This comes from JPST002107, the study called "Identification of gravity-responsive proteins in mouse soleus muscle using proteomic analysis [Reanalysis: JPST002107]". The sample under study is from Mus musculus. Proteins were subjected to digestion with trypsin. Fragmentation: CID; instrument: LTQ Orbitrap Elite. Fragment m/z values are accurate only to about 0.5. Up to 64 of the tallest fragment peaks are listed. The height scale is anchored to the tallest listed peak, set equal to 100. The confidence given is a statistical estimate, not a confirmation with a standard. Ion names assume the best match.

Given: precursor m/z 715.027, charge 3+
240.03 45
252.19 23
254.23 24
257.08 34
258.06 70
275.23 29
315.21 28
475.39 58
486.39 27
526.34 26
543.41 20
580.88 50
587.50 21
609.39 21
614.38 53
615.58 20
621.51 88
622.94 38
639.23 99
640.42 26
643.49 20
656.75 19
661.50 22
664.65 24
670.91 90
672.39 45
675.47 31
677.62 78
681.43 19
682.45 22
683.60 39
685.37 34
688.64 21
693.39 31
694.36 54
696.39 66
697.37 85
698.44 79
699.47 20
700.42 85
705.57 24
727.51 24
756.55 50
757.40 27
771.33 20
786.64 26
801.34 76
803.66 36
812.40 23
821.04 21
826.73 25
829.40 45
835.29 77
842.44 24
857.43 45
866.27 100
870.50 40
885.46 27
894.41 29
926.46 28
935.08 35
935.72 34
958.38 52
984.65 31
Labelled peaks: 275.23 = y2+, 475.39 = y4+, 675.47 = y6+, 694.36 = y12++, 801.34 = y14++, 958.38 = y16++, 677.62 = y17+++, 543.41 = b4+, 756.55 = b6+, 984.65 = b8+, 670.91 = b11++, 835.29 = b14++, 870.50 = b15++, 935.08 = b16++, 257.08 = y2-H2O+, 526.34 = b4-NH3+, 639.23 = y16+++ or b5-H2O+, 757.40 = b6+ 13C
Peptide call: LDK(cam)ENVLDRAEQAEAEQK, 0.20 / LDKENVLD(cam)RAEQAEAEQK, 0.15 / (cam)-LDKENVLDRAEQAEAEQK, 0.15 / LDKE(cam)NVLDRAEQAEAEQK, 0.15 / none of these, 0.35
The doubt is over which residue is modified.
Neutral mass: 2142.059 Da